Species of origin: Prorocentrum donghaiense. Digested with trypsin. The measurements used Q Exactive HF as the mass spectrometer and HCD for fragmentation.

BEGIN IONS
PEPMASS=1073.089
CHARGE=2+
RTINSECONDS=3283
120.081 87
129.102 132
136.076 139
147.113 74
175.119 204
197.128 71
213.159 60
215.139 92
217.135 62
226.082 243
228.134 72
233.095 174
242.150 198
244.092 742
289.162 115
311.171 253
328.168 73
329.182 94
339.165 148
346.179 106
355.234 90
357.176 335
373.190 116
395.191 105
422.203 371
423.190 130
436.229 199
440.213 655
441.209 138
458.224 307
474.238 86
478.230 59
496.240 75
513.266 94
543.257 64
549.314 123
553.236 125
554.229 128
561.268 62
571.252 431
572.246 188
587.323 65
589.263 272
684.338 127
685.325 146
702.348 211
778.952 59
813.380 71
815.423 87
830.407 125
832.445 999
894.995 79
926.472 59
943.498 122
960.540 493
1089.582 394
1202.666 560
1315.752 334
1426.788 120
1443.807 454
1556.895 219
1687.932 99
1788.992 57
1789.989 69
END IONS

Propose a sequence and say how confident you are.
ENITMIQILEKPWLFNR
Conf.: probable, 90%

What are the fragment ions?
y1 (175.119), y2 (289.162), y3 (436.229), y4 (549.314), y6 (832.445), y7 (960.540), y8 (1089.582), y9 (1202.666), y10 (1315.752), y11 (1443.807), y12 (1556.895), y12++ (778.952), y13 (1687.932), y14 (1788.992), y14++ (894.995), b2 (244.092), b3 (357.176), b4 (458.224), b5 (589.263), b6 (702.348), b7 (830.407), b8 (943.498), y6-NH3 (815.423), y11-NH3 (1426.788), b2-H2O (226.082), b3-H2O (339.165), b4-H2O (440.213), b5-H2O (571.252), b6-H2O (684.338), b6-NH3 (685.325), b7-NH3 (813.380), b8-NH3 (926.472), a3 (329.182), a5 (561.268), int(IT-H2O) (197.128), int(IT) (215.139), int(NI) (228.134), int(TM) (233.095), int(IQ) (242.150), int(ITM-H2O) (328.168), int(ITM) (346.179), int(IQI) (355.234), int(MIQ) (373.190), int(TMIQ) (474.238), immonium F (120.081), y14 isotope (1789.989)